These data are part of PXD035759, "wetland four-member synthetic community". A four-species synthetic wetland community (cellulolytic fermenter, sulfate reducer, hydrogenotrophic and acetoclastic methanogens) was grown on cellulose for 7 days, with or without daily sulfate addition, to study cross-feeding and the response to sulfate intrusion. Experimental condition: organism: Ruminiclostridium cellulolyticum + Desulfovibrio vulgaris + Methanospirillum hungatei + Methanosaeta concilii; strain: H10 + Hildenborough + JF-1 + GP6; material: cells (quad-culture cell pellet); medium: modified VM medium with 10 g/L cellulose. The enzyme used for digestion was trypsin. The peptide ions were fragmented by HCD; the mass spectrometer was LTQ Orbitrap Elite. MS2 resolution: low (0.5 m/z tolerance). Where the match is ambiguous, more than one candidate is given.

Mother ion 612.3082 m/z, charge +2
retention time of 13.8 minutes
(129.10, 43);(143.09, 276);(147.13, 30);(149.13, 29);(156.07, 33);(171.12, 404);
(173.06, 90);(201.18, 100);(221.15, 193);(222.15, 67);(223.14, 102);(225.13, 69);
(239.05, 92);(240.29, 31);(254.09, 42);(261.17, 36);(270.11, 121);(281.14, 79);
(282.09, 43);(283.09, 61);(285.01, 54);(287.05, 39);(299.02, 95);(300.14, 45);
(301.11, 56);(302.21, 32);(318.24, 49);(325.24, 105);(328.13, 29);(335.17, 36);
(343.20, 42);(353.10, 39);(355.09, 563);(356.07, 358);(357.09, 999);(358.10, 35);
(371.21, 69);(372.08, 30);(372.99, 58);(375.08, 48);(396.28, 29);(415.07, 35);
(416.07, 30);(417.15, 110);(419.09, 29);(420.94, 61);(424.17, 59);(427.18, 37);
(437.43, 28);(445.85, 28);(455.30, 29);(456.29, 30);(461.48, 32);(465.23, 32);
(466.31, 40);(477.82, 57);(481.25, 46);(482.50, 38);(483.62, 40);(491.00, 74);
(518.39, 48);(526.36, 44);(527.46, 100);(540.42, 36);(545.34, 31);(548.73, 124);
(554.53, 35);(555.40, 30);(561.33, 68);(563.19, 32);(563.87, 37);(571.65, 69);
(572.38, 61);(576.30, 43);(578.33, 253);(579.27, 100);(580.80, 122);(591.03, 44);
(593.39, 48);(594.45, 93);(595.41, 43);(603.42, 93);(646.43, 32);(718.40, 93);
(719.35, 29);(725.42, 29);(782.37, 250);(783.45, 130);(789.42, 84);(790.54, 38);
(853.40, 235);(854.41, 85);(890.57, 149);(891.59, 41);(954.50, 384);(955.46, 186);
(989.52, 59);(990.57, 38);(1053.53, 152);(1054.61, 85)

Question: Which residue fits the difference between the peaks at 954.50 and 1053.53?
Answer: The spacing of 99.03 matches valine (V), whose residue mass is 99.07.

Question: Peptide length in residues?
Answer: 12 residues long.

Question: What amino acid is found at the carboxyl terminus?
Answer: K (lysine).

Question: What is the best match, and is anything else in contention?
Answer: AVVTAGM[+15.9949]PYGNK
Assignment confidence: confident

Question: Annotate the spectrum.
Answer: 129.10 = y1-H2O; 143.09 = a2; 147.13 = y1; 171.12 = b2; 261.17 = y2; 270.11 = b3; 318.24 = y3; 343.20 = a4; 371.21 = b4; 527.46 = y10(2+); 561.33 = y5-NH3; 578.33 = y5; 579.27 = y5 13C; 603.42 = parent-H2O(2+); 646.43 = b7; 782.37 = y7; 783.45 = y7 13C; 853.40 = y8; 854.41 = y8 13C; 954.50 = y9; 955.46 = y9 13C; 1053.53 = y10; 1054.61 = y10 13C

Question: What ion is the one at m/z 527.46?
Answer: m/z 527.46 = y10(2+); the last 10 residues (VTAGMPYGNK), charge 2+.

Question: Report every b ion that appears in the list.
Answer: b2, b3, b4 and b7.

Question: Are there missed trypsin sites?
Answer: None were missed.

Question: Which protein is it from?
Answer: tRNA synthetase class I (M) (Ccel_0205, B8I512, Ruminiclostridium cellulolyticum), residues 28 to 39.